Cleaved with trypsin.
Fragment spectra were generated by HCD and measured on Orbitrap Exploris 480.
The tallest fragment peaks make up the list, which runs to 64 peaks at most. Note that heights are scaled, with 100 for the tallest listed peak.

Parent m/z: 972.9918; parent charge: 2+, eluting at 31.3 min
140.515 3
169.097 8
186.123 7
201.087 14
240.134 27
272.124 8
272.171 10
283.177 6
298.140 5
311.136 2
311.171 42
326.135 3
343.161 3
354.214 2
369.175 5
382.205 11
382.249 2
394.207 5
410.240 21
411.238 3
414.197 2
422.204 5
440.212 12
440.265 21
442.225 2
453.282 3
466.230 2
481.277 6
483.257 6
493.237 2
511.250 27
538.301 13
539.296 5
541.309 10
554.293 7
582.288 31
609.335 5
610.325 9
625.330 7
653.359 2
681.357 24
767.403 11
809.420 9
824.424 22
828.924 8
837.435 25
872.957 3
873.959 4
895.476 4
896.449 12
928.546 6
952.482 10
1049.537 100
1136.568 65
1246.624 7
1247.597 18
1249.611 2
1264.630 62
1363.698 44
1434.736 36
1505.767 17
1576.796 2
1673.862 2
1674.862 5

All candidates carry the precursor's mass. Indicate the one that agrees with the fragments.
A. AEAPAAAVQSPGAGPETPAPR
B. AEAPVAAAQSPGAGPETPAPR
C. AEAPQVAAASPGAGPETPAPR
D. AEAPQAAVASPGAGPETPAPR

Candidate A, AEAPAAAVQSPGAGPETPAPR. Matched b and y ion counts: 25 for A, 21 for B, 18 for C and 18 for D.

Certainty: high
Labelled peaks: {"y2": 272.17, "y4": 440.27, "y5": 541.31, "y7": 767.40, "y8": 824.42, "y10": 952.48, "y11": 1049.54, "y12": 1136.57, "y13": 1264.63, "y14": 1363.70, "y15": 1434.74, "y16": 1505.77, "y17": 1576.80, "y18": 1673.86, "y18(2+)": 837.44, "y19(2+)": 872.96, "b2": 201.09, "b3": 272.12, "b4": 369.18, "b5": 440.21, "b6": 511.25, "b7": 582.29, "b8": 681.36, "b9": 809.42, "b10": 896.45, "y13-H2O": 1246.62, "y13-NH3": 1247.60, "y18-NH3(2+)": 828.92, "b5-H2O": 422.20, "b6-H2O": 493.24, "a6": 483.26, "a7": 554.29, "a8": 653.36, "internal AP": 169.10, "internal APA": 240.13, "internal EAP": 298.14, "internal APAA": 311.17, "internal PAAAV": 410.24, "internal PAAAVQ": 538.30}